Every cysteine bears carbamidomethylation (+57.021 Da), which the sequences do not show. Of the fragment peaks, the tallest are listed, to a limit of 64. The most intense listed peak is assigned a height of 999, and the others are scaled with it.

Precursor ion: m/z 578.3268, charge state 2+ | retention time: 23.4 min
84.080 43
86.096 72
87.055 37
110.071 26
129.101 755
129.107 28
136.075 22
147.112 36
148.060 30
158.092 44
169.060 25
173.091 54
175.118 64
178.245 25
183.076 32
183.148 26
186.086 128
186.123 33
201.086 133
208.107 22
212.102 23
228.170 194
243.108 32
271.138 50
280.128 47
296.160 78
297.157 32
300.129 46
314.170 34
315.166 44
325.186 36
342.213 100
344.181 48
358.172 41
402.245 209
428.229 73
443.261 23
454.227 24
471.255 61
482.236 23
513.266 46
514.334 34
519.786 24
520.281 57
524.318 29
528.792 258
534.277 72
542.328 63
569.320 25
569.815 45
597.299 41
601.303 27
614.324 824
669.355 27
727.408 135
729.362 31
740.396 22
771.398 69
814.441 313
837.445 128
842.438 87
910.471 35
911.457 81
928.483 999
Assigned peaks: 175.118 (y1 +R) | 402.245 (y3 +VQ) | 614.324 (y5 +PD) | 727.408 (y6 +L) | 814.441 (y7 +S) | 928.483 (y8 +N) | 528.792 (y9^2 +K) | 228.170 (b2 +VK) | 342.213 (b3 +N) | 542.328 (b5 +SL) | 158.092 (y1-17) | 597.299 (y5-17) | 910.471 (y8-18) | 911.457 (y8-17) | 519.786 (y9-18^2) | 520.281 (y9-17^2) | 325.186 (b3-17) | 524.318 (b5-18) | 514.334 (a5) | 569.320 (precursor-18^2) | 569.815 (precursor-17^2) | 297.157 (int(NSL-18)) | 315.166 (int(NSL)) | 443.261 (int(KNSL)) | 84.080 (immonium K-17) | 86.096 (immonium L/I) | 87.055 (immonium N)
Matches: {"VKNSLPDVQR": 0.99}
Elemental formula: C49H86N16O16 | Calculated monoisotopic mass: 1154.6408 Da | Matched intensity: 61% | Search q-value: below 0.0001 | Observed mass: 1154.639 Da | Order taken from the database: P6-D7, V8-Q9

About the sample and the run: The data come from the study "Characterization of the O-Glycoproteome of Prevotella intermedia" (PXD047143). The material is from Prevotella intermedia ATCC 25611 = DSM 20706. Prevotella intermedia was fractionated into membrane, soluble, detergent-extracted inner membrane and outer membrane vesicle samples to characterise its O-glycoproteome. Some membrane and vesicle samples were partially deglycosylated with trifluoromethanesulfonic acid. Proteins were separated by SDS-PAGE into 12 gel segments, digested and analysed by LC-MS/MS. Recorded for this sample: strain: ATCC 25611. Digestion of the proteins employed trypsin. The instrument was Orbitrap Fusion Lumos.